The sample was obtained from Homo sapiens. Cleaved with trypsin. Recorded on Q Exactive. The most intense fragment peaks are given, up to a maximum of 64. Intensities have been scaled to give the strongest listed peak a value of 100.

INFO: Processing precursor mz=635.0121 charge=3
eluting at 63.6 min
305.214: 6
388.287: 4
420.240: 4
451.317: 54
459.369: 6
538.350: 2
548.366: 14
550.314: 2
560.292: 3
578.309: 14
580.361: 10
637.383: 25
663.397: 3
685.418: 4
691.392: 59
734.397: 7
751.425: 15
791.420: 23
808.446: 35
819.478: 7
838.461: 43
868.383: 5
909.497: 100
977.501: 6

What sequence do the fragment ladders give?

Since the precursor at m/z 635.0121 has charge 3+, its neutral mass is 1902.014 Da.

With water plus a proton (19.018) as the starting point, the y ladder from the C-terminus reads:
y1 451.317: +432.299 = K(+304.21)
y2 580.361: +129.044 = E
y3 637.383: +57.022 = G
y4 751.425: +114.042 = N
y5 808.446: +57.021 = G
What remains between the final y ion and the whole peptide (MH+)? 1094.58 = residues not identified by this step

Reading from the N-terminal end, the b series starts at a proton (1.007):
b1 420.240: +419.233 = D with the terminal +304.21
b3 578.309: +158.069 = a gap that may be A + S, or G + T (this step gives no order)
b4 691.392: +113.083 = L/I
b5 838.461: +147.069 = F
b6 909.497: +71.036 = A

Joining the ladders at b 909.497 and y 808.446: 186.09 = W

Reading, N- to C-terminus: (+304.21)-D<158.069>LFAWGNGEK(+304.21) (unresolved stretches are given as masses). Leu and Ile weigh the same, so both are written L.

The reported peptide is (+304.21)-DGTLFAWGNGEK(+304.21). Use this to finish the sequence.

GT weighs 158.069, for the gap of 158.069.
The peptide's calculated mass is 1902.013 Da.

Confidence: 99%
Fragment annotation:
ion	m/z
tag ion	305.214
b(1)	420.240
y(1)	451.317
a(3)	550.314
b(3)-H2O	560.292
b(3)	578.309
y(2)	580.361
y(3)	637.383
a(4)	663.397
b(4)	691.392
y(4)-NH3	734.397
y(4)	751.425
y(5)-NH3	791.420
y(5)	808.446
b(5)	838.461
b(6)	909.497
y(6)-NH3	977.501